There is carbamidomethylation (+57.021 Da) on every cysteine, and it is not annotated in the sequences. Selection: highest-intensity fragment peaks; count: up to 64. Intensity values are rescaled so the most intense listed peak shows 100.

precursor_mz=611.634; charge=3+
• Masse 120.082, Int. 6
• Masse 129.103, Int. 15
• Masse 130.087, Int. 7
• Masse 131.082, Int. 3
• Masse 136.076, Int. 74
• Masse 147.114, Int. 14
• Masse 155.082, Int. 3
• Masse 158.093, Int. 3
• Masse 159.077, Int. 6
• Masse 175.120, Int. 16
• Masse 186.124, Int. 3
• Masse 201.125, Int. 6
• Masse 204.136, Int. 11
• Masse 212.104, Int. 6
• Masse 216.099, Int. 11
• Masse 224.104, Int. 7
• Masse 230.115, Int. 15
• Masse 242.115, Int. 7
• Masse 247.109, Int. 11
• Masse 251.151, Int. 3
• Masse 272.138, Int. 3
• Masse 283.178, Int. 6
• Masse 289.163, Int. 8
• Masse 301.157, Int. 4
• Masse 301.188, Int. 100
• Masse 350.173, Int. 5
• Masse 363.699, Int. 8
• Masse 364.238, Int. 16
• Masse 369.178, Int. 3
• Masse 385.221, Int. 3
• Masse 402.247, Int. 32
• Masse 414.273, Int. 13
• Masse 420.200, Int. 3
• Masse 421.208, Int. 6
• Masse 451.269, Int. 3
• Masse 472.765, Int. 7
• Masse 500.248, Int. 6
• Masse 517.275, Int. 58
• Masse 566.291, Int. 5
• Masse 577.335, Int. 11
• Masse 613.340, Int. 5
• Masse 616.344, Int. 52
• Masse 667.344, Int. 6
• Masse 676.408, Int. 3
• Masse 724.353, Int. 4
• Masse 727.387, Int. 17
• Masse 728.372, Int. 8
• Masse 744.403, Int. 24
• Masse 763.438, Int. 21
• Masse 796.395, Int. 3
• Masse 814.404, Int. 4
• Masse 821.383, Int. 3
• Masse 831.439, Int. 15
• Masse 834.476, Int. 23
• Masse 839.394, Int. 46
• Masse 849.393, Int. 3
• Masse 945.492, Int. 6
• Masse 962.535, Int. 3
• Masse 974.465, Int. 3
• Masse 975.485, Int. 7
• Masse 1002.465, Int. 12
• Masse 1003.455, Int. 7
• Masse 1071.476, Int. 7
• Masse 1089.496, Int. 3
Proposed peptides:
1. LLHSDTGDYSQVDLNR (confidence 99%)
Matched intensity: 54%
Bond coverage: 12 of 15
Protein: Glutamyl-tRNA(Gln) amidotransferase subunit B, chloroplastic/mitochondrial (GATB, Q9FV81)
Protein positions: 201-216
Organism: Arabidopsis thaliana
Precursor neutral mass: 1831.880 Da
Residues the ladder does not order: L1-H3, G7-D8
Ions assigned: imm(Y) 136.08, y4 517.28, y5 616.34, b8 839.39, y3 402.25, y6 744.40, b3 364.24, y1 175.12, y7 831.44, b9 1002.47, int(SQ) 216.10, y2 289.16, y6-H2O++ 363.70, b10-H2O 1071.48, y4-NH3 500.25, int(TG) 159.08, b6 667.34, b5 566.29, y7-NH3 814.40, b4 451.27, y2-NH3 272.14, y3-NH3 385.22, y1-NH3 158.09, b8-H2O 821.38, int(LH) 251.15, b8++ 420.20, a9 974.47, int(TG-CO) 131.08, b10 1089.50

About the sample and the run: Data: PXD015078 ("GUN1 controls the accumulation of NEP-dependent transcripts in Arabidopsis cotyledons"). Sample: Arabidopsis thaliana. Sample details: strain: Col-0; genotype: wild type; material: seedlings (cotyledons); treatment: lincomycin; time: 6 days after sowing; extract: soluble protein fraction. Proteins were digested with trypsin. For these measurements the instrument was Q Exactive.